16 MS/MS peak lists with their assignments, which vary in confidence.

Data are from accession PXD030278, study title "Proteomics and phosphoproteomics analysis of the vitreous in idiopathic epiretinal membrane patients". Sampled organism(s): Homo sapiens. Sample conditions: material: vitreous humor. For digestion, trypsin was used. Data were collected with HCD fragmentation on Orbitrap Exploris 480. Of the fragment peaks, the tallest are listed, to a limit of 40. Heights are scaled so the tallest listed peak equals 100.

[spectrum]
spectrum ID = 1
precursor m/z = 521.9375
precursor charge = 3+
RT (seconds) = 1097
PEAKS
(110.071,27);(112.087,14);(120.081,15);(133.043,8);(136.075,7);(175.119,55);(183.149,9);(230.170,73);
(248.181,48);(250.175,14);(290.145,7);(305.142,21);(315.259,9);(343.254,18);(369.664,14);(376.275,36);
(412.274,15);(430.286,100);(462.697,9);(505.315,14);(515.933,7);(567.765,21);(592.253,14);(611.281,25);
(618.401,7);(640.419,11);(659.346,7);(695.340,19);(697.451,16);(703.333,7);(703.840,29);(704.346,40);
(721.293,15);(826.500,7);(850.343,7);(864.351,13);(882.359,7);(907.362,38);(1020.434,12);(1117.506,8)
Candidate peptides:
1) [+229.1629]-LSPLGEEM[+31.9898]RDR (highly likely, 85%)
Formula: C61[13C]4H111N18[15N]O23S
Theoretical neutral mass: 1562.7925 Da
Intensity explained: 64%
Bond coverage: 8 of 10
Assigned peaks: y1 175.12 | y2 290.15 | y4++ 305.14 | y5++ 369.66 | y7++ 462.70 | y9++ 567.77 | y10++ 611.28 | b1 343.25 | b2 430.29 | b4 640.42 | b5 697.45 | b10++ 695.34 | y4-NH3 592.25 | y5-NH3 721.29 | y6-NH3 850.34 | y7-NH3 907.36 | y8-NH3 1020.43 | y9-NH3 1117.51 | b2-H2O 412.27 | a1 315.26 | precursor-H2O+++ 515.93 | imm(R-NH3) 112.09 | intact tag 230.17

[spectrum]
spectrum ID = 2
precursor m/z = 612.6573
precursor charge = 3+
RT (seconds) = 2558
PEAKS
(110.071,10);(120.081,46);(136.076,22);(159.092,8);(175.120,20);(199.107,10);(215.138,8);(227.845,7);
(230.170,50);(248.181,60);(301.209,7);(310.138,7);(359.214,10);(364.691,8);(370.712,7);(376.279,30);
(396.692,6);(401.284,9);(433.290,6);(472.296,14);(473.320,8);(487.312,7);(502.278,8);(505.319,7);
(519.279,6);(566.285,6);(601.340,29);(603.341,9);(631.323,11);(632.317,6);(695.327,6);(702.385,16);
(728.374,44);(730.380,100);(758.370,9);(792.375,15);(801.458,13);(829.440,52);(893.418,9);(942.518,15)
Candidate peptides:
1) [+229.1629]-EIEEVLTPEMLM[+15.9949]R picked at isotope +1 (more likely than not, 65%)
2) [+229.1629]-EIEEVLTPEM[+15.9949]LMR picked at isotope +1 (less likely, 35%)
Localization is not certain.
Assigned peaks for the leading candidate: y1 175.12 | y4 566.29 | y5 695.33 | y6 792.38 | y6++ 396.69 | y7 893.42 | b1 359.21 | b2 472.30 | b3 601.34 | b4 730.38 | b5 829.44 | b6 942.52 | y4-CH4SO 502.28 | y5-CH4SO 631.32 | y6-CH4SO 728.37 | y6-CH4SO++ 364.69 | a4 702.39 | a5 801.46 | intact tag 230.17

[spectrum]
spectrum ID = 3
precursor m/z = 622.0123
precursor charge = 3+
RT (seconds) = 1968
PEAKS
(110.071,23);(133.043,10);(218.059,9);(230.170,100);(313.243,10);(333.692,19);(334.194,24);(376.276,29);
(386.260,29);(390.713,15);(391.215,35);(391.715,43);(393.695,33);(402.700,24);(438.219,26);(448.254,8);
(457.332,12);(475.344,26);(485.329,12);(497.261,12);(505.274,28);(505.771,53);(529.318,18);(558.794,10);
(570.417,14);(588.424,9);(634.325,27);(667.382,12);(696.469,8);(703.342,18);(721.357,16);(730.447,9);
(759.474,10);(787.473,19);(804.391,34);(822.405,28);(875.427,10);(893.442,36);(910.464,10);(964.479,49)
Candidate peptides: no peptide assigned

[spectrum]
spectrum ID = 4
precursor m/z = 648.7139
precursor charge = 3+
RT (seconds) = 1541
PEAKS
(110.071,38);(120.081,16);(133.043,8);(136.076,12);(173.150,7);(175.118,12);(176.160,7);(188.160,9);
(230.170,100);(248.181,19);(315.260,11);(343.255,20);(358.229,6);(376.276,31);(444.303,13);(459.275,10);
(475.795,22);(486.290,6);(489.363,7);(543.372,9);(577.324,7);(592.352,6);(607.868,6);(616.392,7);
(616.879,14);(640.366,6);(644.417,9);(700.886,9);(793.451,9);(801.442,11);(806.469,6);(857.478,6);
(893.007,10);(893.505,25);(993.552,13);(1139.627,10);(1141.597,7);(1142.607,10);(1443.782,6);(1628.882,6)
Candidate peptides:
1) [+229.1629]-LTVTAYDC[+57.0215]GK[+229.1629]K[+229.1629] picked at isotope +1 (almost certain, 99%)
Formula: C78[13C]12H150N17[15N]3O24S
Theoretical neutral mass: 1942.1166 Da
Intensity explained: 47%
Bond coverage: 6 of 10
Assigned peaks: y1 376.28 | y4++ 475.80 | y8++ 700.89 | b1 343.26 | b2 444.30 | b3 543.37 | b4 644.42 | b7 993.55 | a1 315.26 | imm(C(cam)) 133.04 | imm(Y) 136.08 | intact tag 230.17

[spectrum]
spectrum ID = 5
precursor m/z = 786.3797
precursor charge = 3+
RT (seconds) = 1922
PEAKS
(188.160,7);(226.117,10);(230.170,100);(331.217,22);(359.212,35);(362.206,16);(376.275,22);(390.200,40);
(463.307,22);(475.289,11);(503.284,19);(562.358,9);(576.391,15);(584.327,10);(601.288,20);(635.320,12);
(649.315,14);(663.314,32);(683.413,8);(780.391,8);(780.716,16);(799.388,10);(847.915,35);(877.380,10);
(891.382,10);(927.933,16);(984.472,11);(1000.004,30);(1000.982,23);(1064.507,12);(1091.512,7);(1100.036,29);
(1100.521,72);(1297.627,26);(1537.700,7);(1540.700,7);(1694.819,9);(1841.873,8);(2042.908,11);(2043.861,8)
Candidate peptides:
1) [+229.1629]-C[+57.0215]IC[+57.0215]PPGLEGEQC[+57.0215]EISK[+229.1629] + a sodium ion in place of a proton (+21.982 Da) (site open) (highly likely, 90%)
Assigned peaks: y1 376.28 | y2 463.31 | y3 576.39 | y8++ 601.29 | y12++ 799.39 | y13 1694.82 | y13++ 847.92 | y14++ 927.93 | y15++ 984.47 | b1 390.20 | b2 503.28 | b3 663.31 | a1 362.21 | a2 475.29 | a3 635.32 | intact tag 230.17

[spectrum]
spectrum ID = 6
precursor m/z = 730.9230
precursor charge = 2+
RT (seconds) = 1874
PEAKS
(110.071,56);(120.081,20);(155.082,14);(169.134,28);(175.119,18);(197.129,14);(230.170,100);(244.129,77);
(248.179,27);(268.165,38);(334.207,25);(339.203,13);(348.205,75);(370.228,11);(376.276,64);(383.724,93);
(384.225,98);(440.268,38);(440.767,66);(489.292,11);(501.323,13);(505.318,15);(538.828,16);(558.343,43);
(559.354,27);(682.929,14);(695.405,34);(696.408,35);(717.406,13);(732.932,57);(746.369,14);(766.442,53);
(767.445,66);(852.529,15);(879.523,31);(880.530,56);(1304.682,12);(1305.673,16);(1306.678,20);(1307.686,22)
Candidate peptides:
1) [+229.1629]-SALGHALPVAAPGA (about even, 45%)
Assigned peaks: y3 244.13 | b3 501.32 | b4 558.34 | b5 695.41 | b6 766.44 | b7 879.52 | b7++ 440.27 | b2-H2O 370.23 | internal PVA 268.17 | internal PVAA 339.20 | imm(H) 110.07 | intact tag 230.17

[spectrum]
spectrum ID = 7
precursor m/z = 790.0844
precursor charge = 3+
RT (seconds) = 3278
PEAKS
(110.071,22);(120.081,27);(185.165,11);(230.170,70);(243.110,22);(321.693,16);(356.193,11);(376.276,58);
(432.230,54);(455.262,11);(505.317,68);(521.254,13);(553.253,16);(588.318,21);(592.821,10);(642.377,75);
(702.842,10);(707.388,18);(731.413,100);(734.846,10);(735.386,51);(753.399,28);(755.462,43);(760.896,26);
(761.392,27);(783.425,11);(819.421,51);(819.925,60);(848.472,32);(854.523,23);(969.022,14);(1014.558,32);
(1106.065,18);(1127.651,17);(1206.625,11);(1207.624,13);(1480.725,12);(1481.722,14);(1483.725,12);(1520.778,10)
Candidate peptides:
1) [+229.1629]-SDVGFLPPFPTLDPEEK[+229.1629] with a sodium ion in place of a proton (+21.982 Da) (unlocalised) (about even, 40%)
Assigned peaks: y1 376.28 | y2 505.32 | y4 731.41 | y11 1520.78 | y11++ 760.90 | y15++ 969.02 | b2 432.23 | b4 588.32 | b5 735.39 | b6 848.47 | a5 707.39 | internal FLPP 455.26 | imm(F) 120.08 | intact tag 230.17 | y11++ M+1 761.39

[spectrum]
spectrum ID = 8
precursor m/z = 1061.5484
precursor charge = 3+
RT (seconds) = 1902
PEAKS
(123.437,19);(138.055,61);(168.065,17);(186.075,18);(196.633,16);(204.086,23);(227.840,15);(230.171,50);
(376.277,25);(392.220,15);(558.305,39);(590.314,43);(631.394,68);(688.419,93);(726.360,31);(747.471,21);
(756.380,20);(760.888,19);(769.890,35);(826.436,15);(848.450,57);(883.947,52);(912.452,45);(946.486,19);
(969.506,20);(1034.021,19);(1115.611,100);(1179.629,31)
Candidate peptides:
1) [+229.1629]-C[+57.0215]K[+229.1629]PGYDSQGSLDGLEPGLC[+57.0215]GPGTK[+229.1629] picked at isotope +2 (almost certain, 99%)
Formula: C128[13C]12H225N32[15N]3O44S2
Theoretical neutral mass: 3179.6200 Da
Intensity explained: 75%
Bond coverage: 12 of 23
Assigned peaks: y1 376.28 | y4 631.39 | y5 688.42 | y6 848.45 | y9 1115.61 | y9++ 558.31 | b2 747.47 | b6 1179.63 | b6++ 590.31 | b9++ 726.36 | b10++ 769.89 | b11++ 826.44 | b12++ 883.95 | b13++ 912.45 | y13-H2O++ 756.38 | b10-H2O++ 760.89 | intact tag 230.17

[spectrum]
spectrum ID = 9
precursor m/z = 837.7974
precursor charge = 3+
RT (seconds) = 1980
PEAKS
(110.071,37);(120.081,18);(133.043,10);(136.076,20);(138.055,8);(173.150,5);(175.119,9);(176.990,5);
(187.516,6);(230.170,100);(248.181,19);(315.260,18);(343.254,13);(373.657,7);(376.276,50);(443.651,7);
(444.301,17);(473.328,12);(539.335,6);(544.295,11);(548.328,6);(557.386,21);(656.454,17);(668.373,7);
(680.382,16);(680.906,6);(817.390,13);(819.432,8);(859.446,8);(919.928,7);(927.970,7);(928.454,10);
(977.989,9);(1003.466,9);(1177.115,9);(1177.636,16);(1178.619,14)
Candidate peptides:
1) [+229.1629]-ITIVHNEDC[+57.0215]FFK[+229.1629]GDK[+229.1629] picked at isotope +1 (almost certain, 98%)
Formula: C105[13C]12H183N24[15N]3O31S
Theoretical neutral mass: 2509.3608 Da
Intensity explained: 60%
Bond coverage: 8 of 14
Assigned peaks: y1 376.28 | y3 548.33 | y7++ 680.38 | y10++ 859.45 | y11++ 927.97 | b1 343.25 | b2 444.30 | b3 557.39 | b4 656.45 | a1 315.26 | imm(H) 110.07 | imm(F) 120.08 | imm(C(cam)) 133.04 | intact tag 230.17

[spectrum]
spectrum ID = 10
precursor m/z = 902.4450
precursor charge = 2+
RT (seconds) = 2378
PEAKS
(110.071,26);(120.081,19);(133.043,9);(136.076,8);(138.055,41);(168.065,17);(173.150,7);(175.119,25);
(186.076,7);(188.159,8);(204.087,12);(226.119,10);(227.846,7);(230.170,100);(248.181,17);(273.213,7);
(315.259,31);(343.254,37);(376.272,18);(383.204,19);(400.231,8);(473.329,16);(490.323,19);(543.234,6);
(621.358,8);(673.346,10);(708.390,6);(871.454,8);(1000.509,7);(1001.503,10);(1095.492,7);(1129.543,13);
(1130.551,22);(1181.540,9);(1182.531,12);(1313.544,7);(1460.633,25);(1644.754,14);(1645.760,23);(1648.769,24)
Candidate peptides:
1) [+229.1629]-IFMSYEEIC[+57.0215]PQR picked at isotope +2 (almost certain, 99%)
Formula: C77[13C]4H125N18[15N]O23S2
Theoretical neutral mass: 1800.8742 Da
Intensity explained: 54%
Bond coverage: 9 of 11
Assigned peaks: y1 175.12 | y3 400.23 | y5 673.35 | y9 1181.54 | b1 343.25 | b2 490.32 | b3 621.36 | b4 708.39 | b5 871.45 | b6 1000.51 | b7 1129.54 | y3-NH3 383.20 | y4-NH3 543.23 | a1 315.26 | imm(F) 120.08 | imm(C(cam)) 133.04 | imm(Y) 136.08 | intact tag 230.17 | b7 M+1 1130.55

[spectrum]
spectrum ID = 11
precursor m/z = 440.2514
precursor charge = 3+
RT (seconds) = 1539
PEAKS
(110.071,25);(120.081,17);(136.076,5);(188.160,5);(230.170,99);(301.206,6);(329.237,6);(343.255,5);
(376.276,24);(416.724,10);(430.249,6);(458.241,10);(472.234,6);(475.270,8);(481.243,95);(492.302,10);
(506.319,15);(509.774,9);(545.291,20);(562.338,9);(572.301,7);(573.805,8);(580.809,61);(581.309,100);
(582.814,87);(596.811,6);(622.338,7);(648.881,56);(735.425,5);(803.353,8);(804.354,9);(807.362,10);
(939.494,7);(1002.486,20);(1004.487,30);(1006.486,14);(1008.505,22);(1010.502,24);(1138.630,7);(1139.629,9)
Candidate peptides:
1) [+229.1629]-ASSFLGEK[+229.1629] plus a sodium ion in place of a proton (+21.982 Da), site not determined (about even, 40%)
Assigned peaks: y1 376.28 | y7++ 509.77 | b1 301.21 | b3 475.27 | b4 622.34 | b5 735.43 | imm(F) 120.08 | intact tag 230.17

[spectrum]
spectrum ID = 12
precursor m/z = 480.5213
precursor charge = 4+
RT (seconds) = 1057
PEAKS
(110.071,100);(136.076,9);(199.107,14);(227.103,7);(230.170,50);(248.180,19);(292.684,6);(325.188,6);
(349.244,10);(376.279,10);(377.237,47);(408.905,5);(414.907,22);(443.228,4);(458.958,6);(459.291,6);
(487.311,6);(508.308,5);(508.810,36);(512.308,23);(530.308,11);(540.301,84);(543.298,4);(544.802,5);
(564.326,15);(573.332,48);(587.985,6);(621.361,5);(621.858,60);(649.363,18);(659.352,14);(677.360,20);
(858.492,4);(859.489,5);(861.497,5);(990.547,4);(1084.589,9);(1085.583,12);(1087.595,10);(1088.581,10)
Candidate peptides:
1) [+229.1629]-FYHPEK[+229.1629]ED[-18.0106]GK[+229.1629] (more likely than not, 75%)
2) [+229.1629]-FYHPEK[+229.1629]E[-18.0106]DGK[+229.1629] (less likely, 10%)
Localization is not certain.
Assigned peaks for the leading candidate: y1 376.28 | y3 530.31 | y4 659.35 | y5++ 508.81 | y6++ 573.33 | y7++ 621.86 | y7+++ 414.91 | b1 377.24 | b2 540.30 | b3 677.36 | y6-H2O++ 564.33 | b5-H2O++ 443.23 | a1 349.24 | a2 512.31 | a3 649.36 | internal PE-CO 199.11 | internal PE 227.10 | internal EK[+229.1629] 487.31 | imm(H) 110.07 | imm(Y) 136.08 | intact tag 230.17

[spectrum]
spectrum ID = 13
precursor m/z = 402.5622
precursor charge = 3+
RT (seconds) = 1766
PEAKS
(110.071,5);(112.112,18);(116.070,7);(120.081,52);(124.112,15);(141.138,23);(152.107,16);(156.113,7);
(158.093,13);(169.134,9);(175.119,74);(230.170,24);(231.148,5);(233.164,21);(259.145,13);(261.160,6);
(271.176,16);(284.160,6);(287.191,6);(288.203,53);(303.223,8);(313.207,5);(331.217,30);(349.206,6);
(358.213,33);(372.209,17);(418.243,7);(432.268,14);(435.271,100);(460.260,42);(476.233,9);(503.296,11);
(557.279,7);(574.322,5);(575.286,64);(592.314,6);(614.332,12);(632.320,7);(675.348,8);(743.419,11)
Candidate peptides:
1) [+229.1629]-TEDT[-18.0106]IFLR (highly likely, 85%)
Formula: C52[13C]4H89N12[15N]O16
Theoretical neutral mass: 1204.6655 Da
Intensity explained: 67%
Bond coverage: 6 of 7
Assigned peaks: y1 175.12 | y2 288.20 | y3 435.27 | b1 331.22 | b2 460.26 | b3 575.29 | y1-NH3 158.09 | y2-NH3 271.18 | y3-NH3 418.24 | b3-H2O 557.28 | a1 303.22 | a2 432.27 | internal IF-CO 233.16 | internal IF 261.16 | imm(F) 120.08 | intact tag 230.17

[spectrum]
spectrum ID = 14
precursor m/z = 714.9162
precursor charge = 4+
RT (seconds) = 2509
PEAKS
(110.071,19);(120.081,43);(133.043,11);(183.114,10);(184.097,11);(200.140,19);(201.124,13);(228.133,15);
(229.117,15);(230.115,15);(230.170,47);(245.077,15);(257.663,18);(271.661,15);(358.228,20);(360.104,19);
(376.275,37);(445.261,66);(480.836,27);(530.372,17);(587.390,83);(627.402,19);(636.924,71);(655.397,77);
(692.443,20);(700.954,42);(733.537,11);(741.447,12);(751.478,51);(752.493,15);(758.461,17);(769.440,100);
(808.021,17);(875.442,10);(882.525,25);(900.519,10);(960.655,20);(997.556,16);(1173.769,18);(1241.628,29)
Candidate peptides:
1) [+229.1629]-QSPINIDEDLTQVNVNLK[+229.1629]K[+229.1629] picked at isotope +1 (almost certain, 99%)
Formula: C117[13C]12H218N29[15N]3O39
Theoretical neutral mass: 2854.6373 Da
Intensity explained: 84%
Bond coverage: 15 of 18
Assigned peaks: y1 376.28 | y2 733.54 | y4 960.66 | y4++ 480.84 | y5++ 530.37 | y6 1173.77 | y6++ 587.39 | y7++ 636.92 | y8++ 700.95 | y9++ 751.48 | y10++ 808.02 | b1 358.23 | b2 445.26 | b4 655.40 | b5 769.44 | b6 882.53 | b7 997.56 | b9 1241.63 | y8-NH3++ 692.44 | a4 627.40 | a5 741.45 | internal IN-CO 200.14 | internal ID-CO 201.12 | internal IN 228.13 | internal ID 229.12 | internal TQ 230.12 | internal DE 245.08 | internal DED 360.10 | intact tag 230.17

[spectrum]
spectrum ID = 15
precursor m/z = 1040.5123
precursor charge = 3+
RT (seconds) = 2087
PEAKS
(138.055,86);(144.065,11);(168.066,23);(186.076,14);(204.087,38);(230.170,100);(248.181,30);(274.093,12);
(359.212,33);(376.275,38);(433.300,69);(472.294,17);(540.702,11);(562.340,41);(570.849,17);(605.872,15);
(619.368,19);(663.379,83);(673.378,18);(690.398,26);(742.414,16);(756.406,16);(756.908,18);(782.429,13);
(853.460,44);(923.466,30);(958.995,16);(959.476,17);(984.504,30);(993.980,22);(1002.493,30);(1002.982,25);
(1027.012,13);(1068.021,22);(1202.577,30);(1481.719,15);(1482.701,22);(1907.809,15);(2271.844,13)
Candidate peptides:
1) [+229.1629]-ELFYK[+229.1629]ADGESC[+57.0215]SASMMYQEGK[+229.1629] picked at isotope +1 (almost certain, 99%)
Formula: C127[13C]12H215N28[15N]3O43S3
Theoretical neutral mass: 3117.5066 Da
Intensity explained: 66%
Bond coverage: 16 of 20
Assigned peaks: y1 376.28 | y2 433.30 | y3 562.34 | y4 690.40 | y5 853.46 | y6 984.50 | y8 1202.58 | b1 359.21 | b2 472.29 | b3 619.37 | b4 782.43 | b6++ 605.87 | b7++ 663.38 | b9++ 756.41 | b12++ 923.47 | b13++ 959.00 | b14++ 1002.49 | b15++ 1068.02 | y4-NH3 673.38 | b14-NH3++ 993.98 | intact tag 230.17 | b9++ M+1 756.91

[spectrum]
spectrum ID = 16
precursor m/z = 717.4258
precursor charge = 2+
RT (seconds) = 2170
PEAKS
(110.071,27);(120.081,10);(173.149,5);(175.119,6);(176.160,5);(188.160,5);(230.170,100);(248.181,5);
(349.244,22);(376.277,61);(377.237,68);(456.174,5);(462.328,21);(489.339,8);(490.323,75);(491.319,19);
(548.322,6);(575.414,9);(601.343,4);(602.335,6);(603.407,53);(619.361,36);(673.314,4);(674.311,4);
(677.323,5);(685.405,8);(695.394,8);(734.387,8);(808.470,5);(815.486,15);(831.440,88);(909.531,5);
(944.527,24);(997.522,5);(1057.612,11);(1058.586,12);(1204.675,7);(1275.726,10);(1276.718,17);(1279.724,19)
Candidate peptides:
1) [+229.1629]-FILPDQDK[+229.1629] (almost certain, 99%)
Formula: C61[13C]8H110N12[15N]2O18
Theoretical neutral mass: 1432.8332 Da
Intensity explained: 76%
Bond coverage: 6 of 7
Assigned peaks: y1 376.28 | y3 619.36 | y4 734.39 | y5 831.44 | y6 944.53 | y7 1057.61 | b1 377.24 | b2 490.32 | b3 603.41 | b5 815.49 | y3-H2O 601.34 | y3-NH3 602.34 | a1 349.24 | a2 462.33 | a3 575.41 | internal PDQD 456.17 | imm(F) 120.08 | intact tag 230.17